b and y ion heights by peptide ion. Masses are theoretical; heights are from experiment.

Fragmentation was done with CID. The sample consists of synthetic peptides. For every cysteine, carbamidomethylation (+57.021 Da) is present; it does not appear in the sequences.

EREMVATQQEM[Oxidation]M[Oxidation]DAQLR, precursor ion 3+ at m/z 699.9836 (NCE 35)
244.15; 0.03 y4++
286.15; 0.03 b2
288.20; 0.15 y2
301.67; 0.11 y5++
375.18; 0.03 y6++
409.20; 0.05 b7++
415.19; 0.10 b3
416.26; 0.17 y3
448.70; 0.08 y7++
473.23; 0.13 b8++
487.30; 0.14 y4
513.22; 0.13 y8++
537.26; 0.14 b9++
546.23; 0.10 b4
577.25; 0.23 y9++
601.78; 0.21 b10++
602.33; 0.18 y5
641.28; 0.28 y10++
645.30; 0.31 b5
675.29; 0.09 b11++
691.81; 1.00 y11++
716.34; 0.18 b6
727.32; 0.29 y12++
748.81; 0.06 b12++
749.36; 0.18 y6
776.86; 0.02 y13++
806.33; 0.09 b13++
817.39; 0.14 b7
841.84; 0.08 b14++
842.38; 0.11 y14++
896.40; 0.33 y7
905.87; 0.26 b15++
906.90; 0.03 y15++
945.45; 0.16 b8
962.42; 0.18 b16++
984.95; 0.05 y16++
1025.44; 0.21 y8
1073.50; 0.08 b9
1153.50; 0.14 y9
1202.55; 0.03 b10

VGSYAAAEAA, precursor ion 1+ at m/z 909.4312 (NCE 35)
432.21; 0.05 y5
478.23; 0.04 b5
503.25; 0.10 y6
549.27; 0.10 b6
620.30; 0.18 b7
666.31; 0.03 y7
749.35; 0.59 b8
753.34; 0.01 y8
820.38; 1.00 b9

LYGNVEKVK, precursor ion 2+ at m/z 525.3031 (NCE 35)
246.18; 0.05 y2
277.15; 0.41 b2
334.18; 0.07 b3
374.28; 0.10 y3
387.23; 0.32 y7++
402.72; 0.02 b7++
448.22; 0.02 b4
452.25; 0.36 b8++
468.76; 0.53 y8++
503.32; 0.20 y4
547.29; 0.05 b5
602.39; 0.10 y5
676.33; 0.03 b6
716.43; 0.05 y6
773.45; 1.00 y7
804.43; 0.03 b7
903.49; 0.14 b8
936.51; 0.08 y8

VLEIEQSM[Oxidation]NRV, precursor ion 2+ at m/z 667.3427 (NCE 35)
213.16; 0.15 b2
274.19; 0.05 y2
342.20; 0.36 b3
375.68; 0.02 y6++
388.23; 0.17 y3
440.20; 0.03 y7++
455.29; 0.18 b4
496.75; 0.05 y8++
535.27; 0.24 y4
561.27; 0.26 y9++
584.33; 0.20 b5
608.80; 1.00 b10++
617.81; 0.16 y10++
622.30; 0.57 y5
712.39; 0.21 b6
750.36; 0.52 y6
799.42; 0.09 b7
879.40; 0.69 y7
946.46; 0.08 b8
992.48; 0.43 y8
1060.50; 0.04 b9
1121.53; 0.27 y9

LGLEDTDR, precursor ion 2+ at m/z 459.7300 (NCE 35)
171.11; 0.14 b2
175.12; 0.06 y1
284.20; 0.16 b3
290.15; 0.05 y2
374.68; 0.63 y6++
391.19; 0.19 y3
403.19; 0.03 y7++
413.24; 0.24 b4
506.22; 0.78 y4
528.27; 0.17 b5
629.31; 0.02 b6
635.26; 1.00 y5
744.34; 0.06 b7
748.35; 0.42 y6
805.37; 0.57 y7

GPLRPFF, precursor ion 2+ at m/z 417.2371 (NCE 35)
155.08; 0.23 b2
166.09; 0.56 y1
268.17; 0.15 b3
313.15; 0.06 y2
334.70; 0.49 b6++
340.20; 0.04 y5++
388.73; 0.33 y6++
410.21; 0.78 y3
424.27; 0.71 b4
521.32; 0.05 b5
566.31; 0.52 y4
668.39; 1.00 b6
679.39; 0.61 y5

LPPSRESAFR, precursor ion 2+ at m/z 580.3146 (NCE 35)
175.12; 0.14 y1
211.14; 0.12 b2
276.17; 0.05 b5++
305.15; 0.05 y5++
308.20; 0.02 b3
322.19; 0.05 y2
340.69; 0.03 b6++
383.20; 0.03 y6++
393.22; 0.09 y3
395.23; 0.02 b4
426.72; 0.05 y7++
475.25; 0.47 y8++
480.26; 0.79 y4
523.77; 1.00 y9++
551.33; 0.26 b5
609.30; 0.24 y5
680.37; 0.40 b6
765.40; 0.03 y6
767.40; 0.09 b7
838.44; 0.09 b8
852.43; 0.26 y7
949.48; 0.28 y8
985.51; 0.72 b9

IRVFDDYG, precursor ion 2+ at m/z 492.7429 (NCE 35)
239.10; 0.07 y2
270.19; 0.04 b2
354.13; 0.02 y3
369.26; 0.02 b3
373.70; 0.02 b6++
455.23; 1.00 b7++
469.16; 0.04 y4
516.33; 0.06 b4
616.22; 0.02 y5
631.36; 0.06 b5
715.29; 0.05 y6
746.38; 0.29 b6
871.39; 0.01 y7
909.45; 0.03 b7

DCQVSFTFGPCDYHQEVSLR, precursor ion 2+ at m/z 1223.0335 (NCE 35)
375.24; 0.07 y3
404.12; 0.05 b3
474.30; 0.07 y4
503.19; 0.06 b4
590.22; 0.01 b5
603.35; 0.13 y5
653.80; 0.01 y10++
702.32; 0.03 y11++
730.83; 0.03 y12++
731.40; 0.21 y6
737.29; 0.03 b6
804.37; 0.07 y13++
838.34; 0.05 b7
854.89; 0.08 y14++
857.83; 0.02 b14++
868.46; 0.23 y7
921.86; 0.02 b15++
928.43; 0.12 y15++
971.94; 0.11 y16++
985.41; 0.06 b8
986.39; 0.04 b16++
1021.48; 0.14 y17++
1031.53; 0.50 y8
1035.92; 0.03 b17++
1042.43; 0.06 b9
1085.50; 0.07 y18++
1139.48; 0.01 b10
1146.55; 0.11 y9
1165.52; 0.59 y19++
1299.51; 0.02 b11
1306.58; 0.04 y10
1403.64; 0.48 y11
1414.54; 0.06 b12
1460.66; 1.00 y12
1577.60; 0.01 b13
1607.73; 0.37 y13
1708.77; 0.35 y14
1714.66; 0.08 b14
1842.72; 0.06 b15
1855.84; 0.10 y15
1942.88; 0.11 y16
1971.76; 0.04 b16

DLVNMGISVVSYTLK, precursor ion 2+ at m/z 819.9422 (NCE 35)
328.19; 0.05 b3
361.24; 0.08 y3
442.23; 0.07 b4
505.30; 0.01 y9++
524.31; 0.18 y4
533.81; 0.02 y10++
573.27; 0.21 b5
611.34; 0.43 y5
630.29; 0.07 b6
656.35; 0.14 y12++
705.89; 0.22 y13++
710.41; 0.39 y6
743.38; 0.35 b7
762.43; 0.05 y14++
809.48; 0.17 y7
830.41; 0.03 b8
896.51; 1.00 y8
929.48; 0.08 b9
1009.59; 0.20 y9
1028.54; 0.19 b10
1066.61; 0.72 y10
1115.58; 0.13 b11
1197.65; 0.15 y11
1278.64; 0.05 b12
1311.70; 0.30 y12
1379.69; 0.04 b13
1410.77; 0.02 y13
1492.77; 0.05 b14

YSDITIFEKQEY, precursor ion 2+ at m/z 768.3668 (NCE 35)
251.10; 0.02 b2
311.12; 0.03 y2
366.13; 0.16 b3
422.20; 0.03 y6++
439.18; 0.04 y3
479.21; 0.11 b4
549.28; 0.02 b9++
567.28; 0.25 y4
580.26; 0.12 b5
585.81; 0.02 y9++
613.31; 0.10 b10++
677.83; 1.00 b11++
686.84; 0.02 y11++
693.35; 0.19 b6
696.32; 0.20 y5
840.41; 0.06 b7
843.39; 0.73 y6
956.47; 0.26 y7
969.46; 0.08 b8
1057.52; 0.40 y8
1097.55; 0.09 b9
1170.60; 0.03 y9
1225.61; 0.24 b10
1285.63; 0.05 y10
1354.65; 0.10 b11
1372.66; 0.01 y11